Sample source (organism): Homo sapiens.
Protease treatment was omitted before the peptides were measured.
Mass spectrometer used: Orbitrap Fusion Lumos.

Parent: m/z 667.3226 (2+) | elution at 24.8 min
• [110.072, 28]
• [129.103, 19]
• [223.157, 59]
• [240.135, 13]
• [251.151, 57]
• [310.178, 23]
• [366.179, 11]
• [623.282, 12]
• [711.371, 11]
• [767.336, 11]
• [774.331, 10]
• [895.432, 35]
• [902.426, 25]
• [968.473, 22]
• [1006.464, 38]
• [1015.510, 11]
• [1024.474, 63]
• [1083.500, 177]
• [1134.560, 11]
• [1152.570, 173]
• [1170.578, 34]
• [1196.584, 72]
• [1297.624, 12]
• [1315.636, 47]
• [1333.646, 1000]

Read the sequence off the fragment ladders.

A precursor at m/z 667.3226 with charge 2+ means a neutral mass of 1332.631 Da.

y ions: C-terminus first, starting mass water plus a proton (19.018):
y2 310.178: +291.160 = a mass that would fit K + Y
y? 711.371: +401.193 = a gap, not read here
y? 968.473: +257.102 = a mass that would fit A + W, or E + Q
y? 1083.500: +115.027 = D
y? 1196.584: +113.084 = L/I
End of the y ladder to MH+: 137.05 = H

For the b series, read from the N-terminus and start from a proton (1.007):
b2 251.151: +250.144 = a mass that would fit H + L/I
b3 366.179: +115.028 = D
b5 623.282: +257.103 = a mass that would fit A + W, or E + Q
b7 767.336: +144.054 = a mass that would fit G + S
b8 895.432: +128.096 = K
b9 1024.474: +129.042 = E
b10 1152.570: +128.096 = K
The gap from the last b ion to the whole peptide (MH+, less water) is 163.06, which corresponds to Y

Combined: HLD{257.103}{144.054}KEKY. These steps give only the mass of each gap. L is written for L/I.

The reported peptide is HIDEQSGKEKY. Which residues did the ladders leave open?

EQ weighs 257.101, for the gap of 257.103.
SG weighs 144.053, for the gap of 144.054.
Whole peptide: calculated 1332.631 Da, measured 1332.631.

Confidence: confident, 99%
Assigned peaks: 110.07 = imm(H) | 223.16 = a2 | 251.15 = b2 | 310.18 = y2 | 366.18 = b3 | 623.28 = b5 | 711.37 = y6 | 767.34 = b7 | 895.43 = b8 | 968.47 = y8 | 1006.46 = b9-H2O | 1024.47 = b9 | 1083.50 = y9 | 1134.56 = b10-H2O | 1152.57 = b10 | 1196.58 = y10 | 1333.65 = prec